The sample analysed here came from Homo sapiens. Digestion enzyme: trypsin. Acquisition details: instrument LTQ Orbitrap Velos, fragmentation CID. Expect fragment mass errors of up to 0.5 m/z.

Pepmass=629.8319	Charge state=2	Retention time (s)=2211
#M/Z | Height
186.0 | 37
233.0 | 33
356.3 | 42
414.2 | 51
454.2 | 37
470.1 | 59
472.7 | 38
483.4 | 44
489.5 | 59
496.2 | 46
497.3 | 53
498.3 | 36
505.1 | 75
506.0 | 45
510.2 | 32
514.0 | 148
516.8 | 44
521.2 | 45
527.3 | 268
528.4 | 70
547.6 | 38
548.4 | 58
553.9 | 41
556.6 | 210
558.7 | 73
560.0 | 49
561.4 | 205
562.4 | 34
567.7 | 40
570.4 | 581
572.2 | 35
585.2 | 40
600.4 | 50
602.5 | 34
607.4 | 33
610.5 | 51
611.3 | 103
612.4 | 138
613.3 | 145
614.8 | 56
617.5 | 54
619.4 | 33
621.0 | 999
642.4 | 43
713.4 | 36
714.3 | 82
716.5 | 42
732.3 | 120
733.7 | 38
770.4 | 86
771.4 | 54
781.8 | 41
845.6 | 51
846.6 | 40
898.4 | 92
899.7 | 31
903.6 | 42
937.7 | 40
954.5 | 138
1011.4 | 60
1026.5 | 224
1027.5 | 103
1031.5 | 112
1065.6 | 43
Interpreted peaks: 233.0 is y_2 +LT; 732.3 is y_6; 845.6 is y_7 +I; 414.2 is b_4; 527.3 is b_5 +I; 642.4 is b_6 +D; 770.4 is b_7 +Q; 898.4 is b_8 +Q; 1026.5 is b_9 +Q; 514.0 is b_9^2; 570.4 is b_10^2 +L; 714.3 is y_6-18; 561.4 is b_10-18^2; 621.0 is precursor-18^2; 528.4 is b_5 M+1; 771.4 is b_7 M+1; 1027.5 is b_9 M+1
Candidate: GKVEIDQQQLT
Match confidence: high, 99%
Chemical formula: C53H91N15O20 | Share of listed intensity explained: 55% | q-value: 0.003 | Source protein: PHD finger protein 6 (PHF6, Q8IWS0) | Protein positions: 348-358 | Protein's organism: Homo sapiens | Observed mass: 1257.649 Da